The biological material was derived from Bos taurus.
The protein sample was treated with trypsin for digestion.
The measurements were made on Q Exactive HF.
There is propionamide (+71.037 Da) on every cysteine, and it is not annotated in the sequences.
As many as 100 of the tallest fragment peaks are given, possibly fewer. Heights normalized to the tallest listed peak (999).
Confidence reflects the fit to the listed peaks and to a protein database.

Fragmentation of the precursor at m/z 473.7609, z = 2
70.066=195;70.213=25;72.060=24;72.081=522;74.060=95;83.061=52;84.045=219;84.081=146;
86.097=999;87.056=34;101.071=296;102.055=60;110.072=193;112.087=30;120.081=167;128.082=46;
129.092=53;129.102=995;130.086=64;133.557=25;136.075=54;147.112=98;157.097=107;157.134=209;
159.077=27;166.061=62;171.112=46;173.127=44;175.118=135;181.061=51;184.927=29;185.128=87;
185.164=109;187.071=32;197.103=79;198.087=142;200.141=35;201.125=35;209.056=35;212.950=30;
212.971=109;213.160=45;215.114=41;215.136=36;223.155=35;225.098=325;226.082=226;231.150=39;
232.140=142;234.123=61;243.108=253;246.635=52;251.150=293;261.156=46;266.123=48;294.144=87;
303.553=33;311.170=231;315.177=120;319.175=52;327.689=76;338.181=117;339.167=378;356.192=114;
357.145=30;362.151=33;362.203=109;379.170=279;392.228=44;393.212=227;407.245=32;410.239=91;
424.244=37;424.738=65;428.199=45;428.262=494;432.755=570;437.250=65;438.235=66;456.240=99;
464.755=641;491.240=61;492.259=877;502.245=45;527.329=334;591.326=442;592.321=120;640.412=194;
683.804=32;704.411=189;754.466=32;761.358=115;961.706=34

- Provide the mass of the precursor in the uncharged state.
  945.507 Da [(m/z − 1.00728) × 2].

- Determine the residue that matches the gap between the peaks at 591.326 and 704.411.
  The match is leucine or isoleucine (L/I): gap 113.085, residue mass 113.084.

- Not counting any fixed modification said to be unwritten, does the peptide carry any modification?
  Yes. Modification(s): oxidation on M6.

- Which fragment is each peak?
  immonium V 72.081, immonium Q-NH3 84.045, immonium L/I 86.097, immonium N 87.056, a1 101.071, immonium R-NH3 112.087, y1 175.118, internal-LV-CO 185.164, internal-LV 213.160, a2 215.114, b2-H2O 225.098, b2-NH3 226.082, y2 232.140, b2 243.108, y4^2+ 246.635, y3-CH4SO 315.177, b3-H2O 338.181, b3-NH3 339.167, b3 356.192, y3-NH3 362.151, y4-CH4SO 428.262, b4-H2O 437.250, b4-NH3 438.235, parent-H2O^2+ 464.755, y4 492.259, y5-CH4SO 527.329, y5 591.326, y6-CH4SO 640.412, y6 704.411

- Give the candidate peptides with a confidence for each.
  QNLVIM[Oxidation]GR
Match probability: 99%
Runners-up: -

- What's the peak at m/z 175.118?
  Assignment for m/z 175.118: y1, i.e. the last residue (R), charge 1+.

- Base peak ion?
  m/z 86.097 is immonium L/I: the immonium ion of leucine or isoleucine.

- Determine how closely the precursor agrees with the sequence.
  The deviation from the calculated m/z of 473.7606 is +0.7 ppm.

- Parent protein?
  Dihydrofolate reductase (DHFR, P00376), residues 48 to 55.